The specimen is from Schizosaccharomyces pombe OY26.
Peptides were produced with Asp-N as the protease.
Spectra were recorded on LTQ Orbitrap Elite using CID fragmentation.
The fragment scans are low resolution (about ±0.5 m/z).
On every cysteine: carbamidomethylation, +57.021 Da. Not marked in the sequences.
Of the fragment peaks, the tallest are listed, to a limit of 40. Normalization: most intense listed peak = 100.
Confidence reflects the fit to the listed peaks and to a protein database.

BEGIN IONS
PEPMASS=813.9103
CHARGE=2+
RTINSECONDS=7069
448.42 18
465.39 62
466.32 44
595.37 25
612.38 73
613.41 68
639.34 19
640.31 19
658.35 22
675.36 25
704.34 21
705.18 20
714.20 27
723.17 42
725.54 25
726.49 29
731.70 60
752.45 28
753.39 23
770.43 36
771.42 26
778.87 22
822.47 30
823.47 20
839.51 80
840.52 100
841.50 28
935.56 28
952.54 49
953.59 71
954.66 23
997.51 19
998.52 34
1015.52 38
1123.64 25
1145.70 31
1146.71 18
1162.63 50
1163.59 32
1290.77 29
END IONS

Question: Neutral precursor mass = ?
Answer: The neutral mass is 1625.806 Da, from (m/z − 1.00728) × 2.

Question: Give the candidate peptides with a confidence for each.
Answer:
1. DSSTNGLINLFKNGF (confidence 0.99)

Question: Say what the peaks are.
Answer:
| m/z | ion |
|---|---|
| 465.39 | y4 |
| 595.37 | y5-NH3 |
| 612.38 | y5 |
| 658.35 | b7-NH3 |
| 675.36 | b7 |
| 725.54 | y6 |
| 731.70 | b14^2+ |
| 770.43 | b8-H2O |
| 839.51 | y7 |
| 935.56 | y8-NH3 |
| 952.54 | y8 |
| 997.51 | b10-H2O |
| 998.52 | b10-NH3 |
| 1015.52 | b10 |
| 1162.63 | b11 |
| 1163.59 | b11 M+1 |
| 1290.77 | b12 |

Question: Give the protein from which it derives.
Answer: Glucose-6-phosphate isomerase (pgi1, P78917), residues 536 to 550.

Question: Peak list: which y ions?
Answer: y4, y5, y6, y7 and y8.